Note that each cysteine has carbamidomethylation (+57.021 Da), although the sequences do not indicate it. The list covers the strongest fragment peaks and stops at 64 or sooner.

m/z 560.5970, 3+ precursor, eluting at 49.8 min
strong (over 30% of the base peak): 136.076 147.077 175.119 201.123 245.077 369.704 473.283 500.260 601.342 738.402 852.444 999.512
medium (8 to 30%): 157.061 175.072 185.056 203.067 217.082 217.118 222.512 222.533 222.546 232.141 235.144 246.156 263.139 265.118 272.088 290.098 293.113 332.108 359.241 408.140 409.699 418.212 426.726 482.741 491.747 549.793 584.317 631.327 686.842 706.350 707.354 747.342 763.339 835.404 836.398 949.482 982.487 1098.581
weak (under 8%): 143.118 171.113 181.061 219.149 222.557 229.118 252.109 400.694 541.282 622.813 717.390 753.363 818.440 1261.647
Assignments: 175.12 -> y1 +R, 246.16 -> y2 +A, 359.24 -> y3 +L, 473.28 -> y4 +N, 601.34 -> y5 +Q, 738.40 -> y6 +H, 369.70 -> y6 2+, 852.44 -> y7 +N, 426.73 -> y7 2+, 999.51 -> y8 +F, 500.26 -> y8 2+, 1098.58 -> y9 +V, 549.79 -> y9 2+, 1261.65 -> y10 +Y, 631.33 -> y10 2+, 753.36 -> y12 2+ +DE, 175.07 -> b2 +SS, 290.10 -> b3 +D, 584.32 -> y5-NH3, 418.21 -> y7-NH3 2+, 982.49 -> y8-NH3, 491.75 -> y8-NH3 2+, 541.28 -> y9-NH3 2+, 622.81 -> y10-NH3 2+, 686.84 -> y11-H2O 2+, 157.06 -> b2-H2O, 272.09 -> b3-H2O, 147.08 -> a2, 185.06 -> internal SD-H2O, 203.07 -> internal SD, 217.08 -> internal DE-CO, 235.14 -> internal YV-CO, 245.08 -> internal DE, 252.11 -> internal NH, 263.14 -> internal YV, 265.12 -> internal EY-CO, 293.11 -> internal EY, 332.11 -> internal SDE, 408.14 -> internal DEY, 136.08 -> Y immonium
Suggested sequence: SSDEYVFNHQNLAR
Chance of being right: 99%
Formula: C72H106N22O25; Calculated mass: 1678.7699 Da; Precursor mass error: -0.5 ppm; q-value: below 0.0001; Protein match: Aminopeptidase N (KK1_011902, A0A151TF15); Taxon: Cajanus cajan; Observed mass: 1678.769 Da; Residues the ladder does not order: none

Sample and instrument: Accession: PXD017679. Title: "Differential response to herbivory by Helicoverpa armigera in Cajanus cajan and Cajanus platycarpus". Sample species: Cajanus cajan. Sample details: material: leaf. Proteolysis: trypsin. Mass spectrometer used: Q Exactive HF.